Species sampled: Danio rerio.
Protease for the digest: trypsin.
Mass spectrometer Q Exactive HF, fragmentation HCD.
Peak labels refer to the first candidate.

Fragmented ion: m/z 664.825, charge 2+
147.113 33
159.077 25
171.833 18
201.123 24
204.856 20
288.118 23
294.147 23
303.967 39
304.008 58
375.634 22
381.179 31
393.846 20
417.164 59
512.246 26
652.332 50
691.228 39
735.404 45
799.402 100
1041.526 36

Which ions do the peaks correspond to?
* 147.113 = y1
* 159.077 = b2
* 201.123 = internal IS
* 288.118 = b3
* 294.147 = y2
* 381.179 = y3
* 417.164 = b4
* 652.332 = y6
* 735.404 = y7-CH4SO
* 799.402 = y7
* 1041.526 = y9

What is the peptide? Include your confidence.
TGEEIFGTISM[+15.9949]K (99%)

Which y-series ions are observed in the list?
y1, y2, y3, y6, y7 and y9.

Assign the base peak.
The ion y7 accounts for m/z 799.402: the last 7 residues (FGTISMK), charge 1+.